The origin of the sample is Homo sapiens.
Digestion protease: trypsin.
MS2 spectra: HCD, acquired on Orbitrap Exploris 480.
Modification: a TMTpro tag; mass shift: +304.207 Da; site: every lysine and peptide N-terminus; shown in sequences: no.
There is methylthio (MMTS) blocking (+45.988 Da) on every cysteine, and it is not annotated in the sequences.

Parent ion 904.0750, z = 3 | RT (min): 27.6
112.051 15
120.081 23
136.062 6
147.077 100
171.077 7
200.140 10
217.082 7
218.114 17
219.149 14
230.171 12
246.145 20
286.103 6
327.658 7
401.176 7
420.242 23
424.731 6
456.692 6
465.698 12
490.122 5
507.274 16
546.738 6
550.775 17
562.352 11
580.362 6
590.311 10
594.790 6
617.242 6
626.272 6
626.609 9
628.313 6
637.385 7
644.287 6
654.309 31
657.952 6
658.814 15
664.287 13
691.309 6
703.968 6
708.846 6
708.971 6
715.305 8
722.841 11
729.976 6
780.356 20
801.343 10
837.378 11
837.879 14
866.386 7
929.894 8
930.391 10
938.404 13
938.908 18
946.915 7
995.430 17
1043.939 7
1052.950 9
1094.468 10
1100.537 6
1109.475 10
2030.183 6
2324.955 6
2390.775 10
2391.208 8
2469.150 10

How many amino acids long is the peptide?
It has 21 residues.

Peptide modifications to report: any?
Modifications to report: none.

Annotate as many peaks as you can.
147.077: y1; 246.145: y2; 420.242: b1; 424.731: b5²⁺; 1100.537: b7; 550.775: b7²⁺; 658.814: b9²⁺; 722.841: b10²⁺; 780.356: b11²⁺; 837.378: b12²⁺; 938.404: b14²⁺; 995.430: b15²⁺; 929.894: b14-NH3²⁺; 1043.939: b16-NH3²⁺; 1094.468: b17-NH3²⁺; 217.082: int. SE; 120.081: imm(F); 837.879: b12²⁺ M+1; 930.391: b14-NH3²⁺ M+1; 938.908: b14²⁺ M+1

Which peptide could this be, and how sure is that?
1. DQGSRHDSEQDNSDNNTIFVQ (confidence 99%)

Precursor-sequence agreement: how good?
The computed m/z is 904.0802; the error is therefore -5.7 ppm.

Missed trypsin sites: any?
It contains 1, located after R5.